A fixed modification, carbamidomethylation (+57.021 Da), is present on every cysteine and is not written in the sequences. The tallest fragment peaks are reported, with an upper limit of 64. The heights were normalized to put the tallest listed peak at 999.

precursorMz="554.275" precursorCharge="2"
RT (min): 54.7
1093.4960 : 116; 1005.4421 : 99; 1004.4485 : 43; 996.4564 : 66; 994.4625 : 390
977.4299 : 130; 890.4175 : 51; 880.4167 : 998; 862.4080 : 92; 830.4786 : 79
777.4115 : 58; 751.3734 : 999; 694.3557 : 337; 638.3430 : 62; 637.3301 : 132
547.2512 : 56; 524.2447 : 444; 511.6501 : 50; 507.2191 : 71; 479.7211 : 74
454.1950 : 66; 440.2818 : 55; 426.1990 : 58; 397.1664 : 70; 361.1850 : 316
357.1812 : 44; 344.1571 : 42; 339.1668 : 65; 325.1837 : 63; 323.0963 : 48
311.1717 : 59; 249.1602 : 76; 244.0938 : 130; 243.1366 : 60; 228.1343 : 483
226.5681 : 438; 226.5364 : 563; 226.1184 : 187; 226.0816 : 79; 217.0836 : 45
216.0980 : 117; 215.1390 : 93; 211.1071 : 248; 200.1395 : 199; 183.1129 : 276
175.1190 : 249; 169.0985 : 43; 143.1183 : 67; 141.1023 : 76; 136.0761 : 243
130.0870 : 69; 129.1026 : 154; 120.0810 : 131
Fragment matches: y1+ +R (175.1190), y3+ +GE (361.1850), y4+ +Y (524.2447), y5+ +L (637.3301), y6+ +G (694.3557), y7+ +G (751.3734), y8+ +E (880.4167), y9+ +N (994.4625), b2+ +LN (228.1343), b3+ +E (357.1812), y3-NH3+ (344.1571), y4-NH3+ (507.2191), y8-H2O+ (862.4080), y9-NH3+ (977.4299), b2-NH3+ (211.1071), b3-H2O+ (339.1668), b4-NH3+ (397.1664), b5-NH3+ (454.1950), a2+ (200.1395), internal NE-CO (216.0980), internal NE-H2O (226.0816), internal NE (244.0938), imm(Y) (136.0761)
Sequences that fit:
1. LNEGGLYGER | 99%
Modifications: none
Chemical formula: C47H74N14O17
Monoisotopic mass: 1106.5356 Da
Backbone bonds with an ion: 8 of 9
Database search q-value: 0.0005
Termini: one end was not made by the enzyme
Residues whose order the peaks leave open: G8-E9

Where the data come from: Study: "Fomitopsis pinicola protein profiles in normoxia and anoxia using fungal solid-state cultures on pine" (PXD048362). Source organism: Fomitopsis pinicola. Proteolytic enzyme: trypsin. Acquired on Orbitrap Exploris 480.